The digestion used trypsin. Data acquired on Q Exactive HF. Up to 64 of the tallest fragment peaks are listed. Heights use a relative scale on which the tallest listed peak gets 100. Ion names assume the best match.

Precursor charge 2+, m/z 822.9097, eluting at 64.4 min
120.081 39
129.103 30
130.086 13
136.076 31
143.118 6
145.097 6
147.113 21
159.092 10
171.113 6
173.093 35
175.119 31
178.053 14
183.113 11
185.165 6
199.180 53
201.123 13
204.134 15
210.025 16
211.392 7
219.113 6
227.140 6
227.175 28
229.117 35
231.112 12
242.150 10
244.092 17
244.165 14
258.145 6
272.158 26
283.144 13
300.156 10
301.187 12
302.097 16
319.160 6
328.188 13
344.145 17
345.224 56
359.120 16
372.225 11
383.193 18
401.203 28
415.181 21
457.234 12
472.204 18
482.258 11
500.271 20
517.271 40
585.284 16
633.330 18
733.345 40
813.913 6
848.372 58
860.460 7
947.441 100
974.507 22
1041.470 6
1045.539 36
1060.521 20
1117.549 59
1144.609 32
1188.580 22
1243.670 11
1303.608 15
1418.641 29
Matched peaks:
175.12	y1 +R
345.22	y3 +GI
517.27	y5 +GD
733.35	y7 +TD
848.37	y8 +D
947.44	y9 +V
1060.52	y10 +I
1117.55	y11 +G
1188.58	y12 +A
1303.61	y13 +D
1418.64	y14 +D
227.18	b2 +LL
585.28	b6
199.18	a2
143.12	internal-GI-CO
171.11	internal-GI
201.12	internal-LD-CO
229.12	internal-LD
242.15	internal-AGI
244.09	internal-DAG
302.10	internal-DDA
328.19	internal-IVD
344.15	internal-LDD
359.12	internal-DDAG
415.18	internal-LDDA
First choice: LLDDAGIVDTDGDGIR (likely, 75%); ILDDAGIVDTDGDGIR (long shot, 25%)
These differ only by I and L, which have the same mass.